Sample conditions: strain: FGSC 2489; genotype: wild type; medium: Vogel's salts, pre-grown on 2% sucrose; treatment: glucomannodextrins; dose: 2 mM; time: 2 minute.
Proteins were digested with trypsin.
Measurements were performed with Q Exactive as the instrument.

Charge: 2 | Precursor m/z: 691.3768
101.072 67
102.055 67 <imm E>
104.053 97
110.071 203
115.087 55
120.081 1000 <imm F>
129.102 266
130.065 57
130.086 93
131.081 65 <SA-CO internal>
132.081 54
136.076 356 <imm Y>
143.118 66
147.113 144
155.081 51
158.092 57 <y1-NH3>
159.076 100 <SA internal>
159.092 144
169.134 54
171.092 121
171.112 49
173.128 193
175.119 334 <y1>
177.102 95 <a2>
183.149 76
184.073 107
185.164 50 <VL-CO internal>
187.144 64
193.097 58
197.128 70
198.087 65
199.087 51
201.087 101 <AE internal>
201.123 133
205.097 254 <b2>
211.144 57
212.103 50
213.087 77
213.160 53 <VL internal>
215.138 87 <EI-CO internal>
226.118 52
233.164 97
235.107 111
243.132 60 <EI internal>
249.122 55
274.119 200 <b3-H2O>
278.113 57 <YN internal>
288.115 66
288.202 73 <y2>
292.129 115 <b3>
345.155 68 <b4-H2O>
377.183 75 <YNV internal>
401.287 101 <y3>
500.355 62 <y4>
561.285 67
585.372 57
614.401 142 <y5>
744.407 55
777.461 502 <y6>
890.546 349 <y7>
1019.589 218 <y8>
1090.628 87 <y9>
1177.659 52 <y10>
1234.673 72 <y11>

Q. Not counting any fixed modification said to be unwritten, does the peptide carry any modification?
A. No, nothing to report.

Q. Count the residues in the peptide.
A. 12 residues long.

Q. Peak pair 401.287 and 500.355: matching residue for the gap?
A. The spacing of 99.068 matches valine (V), whose residue mass is 99.068.

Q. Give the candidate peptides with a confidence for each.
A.
- FGSAEIYNVLIR | 99%

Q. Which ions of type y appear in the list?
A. y1, y2, y3, y4, y5, y6, y7, y8, y9, y10 and y11.

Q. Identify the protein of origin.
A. Acetoacetyl-CoA synthase (NCU00446, Q7RXZ8), residues 559 to 570.